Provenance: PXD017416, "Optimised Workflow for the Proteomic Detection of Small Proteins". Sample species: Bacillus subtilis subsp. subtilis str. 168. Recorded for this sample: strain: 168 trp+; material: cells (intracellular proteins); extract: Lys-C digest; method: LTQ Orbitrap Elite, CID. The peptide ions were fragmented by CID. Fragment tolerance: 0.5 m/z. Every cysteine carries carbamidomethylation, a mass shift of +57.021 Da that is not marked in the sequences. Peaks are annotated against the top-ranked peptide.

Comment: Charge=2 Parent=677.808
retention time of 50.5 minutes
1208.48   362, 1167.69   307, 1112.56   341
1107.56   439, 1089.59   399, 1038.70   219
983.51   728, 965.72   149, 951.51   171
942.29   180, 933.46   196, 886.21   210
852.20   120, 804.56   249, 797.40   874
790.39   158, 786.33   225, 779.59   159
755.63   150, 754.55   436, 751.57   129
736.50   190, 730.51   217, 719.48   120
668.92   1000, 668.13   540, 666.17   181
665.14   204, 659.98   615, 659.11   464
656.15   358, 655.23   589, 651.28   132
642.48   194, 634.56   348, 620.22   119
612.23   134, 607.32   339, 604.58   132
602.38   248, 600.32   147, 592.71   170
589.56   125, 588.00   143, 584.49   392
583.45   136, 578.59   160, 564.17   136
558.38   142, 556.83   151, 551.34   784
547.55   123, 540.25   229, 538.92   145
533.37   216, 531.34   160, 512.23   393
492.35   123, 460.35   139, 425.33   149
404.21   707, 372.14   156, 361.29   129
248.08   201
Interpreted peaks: y2+ +TQ 248.08; y3+ +R 404.21; y4+ +F 551.34; y6+ +DM 797.40; y7+ +W 983.51; y7++ 492.35; y8+ +E 1112.56; y8++ 556.83; b3+ +EIE 372.14; b4+ +W 558.38; b7+ +DMF 951.51; b8+ +R 1107.56; b9+ +T 1208.48; y4-H2O+ 533.37; b4-H2O+ 540.25; b6-H2O+ 786.33; b7-H2O+ 933.46; parent-H2O++ 668.92
Suggested sequence: EIEWDMFRTQ
Confidence: 0.99
PTMs: none
Monoisotopic mass: 1353.6023 Da
Share of listed intensity explained: 40%
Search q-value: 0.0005
Termini: one end was not made by the enzyme
Residues whose order the peaks leave open: E1-I2, D5-M6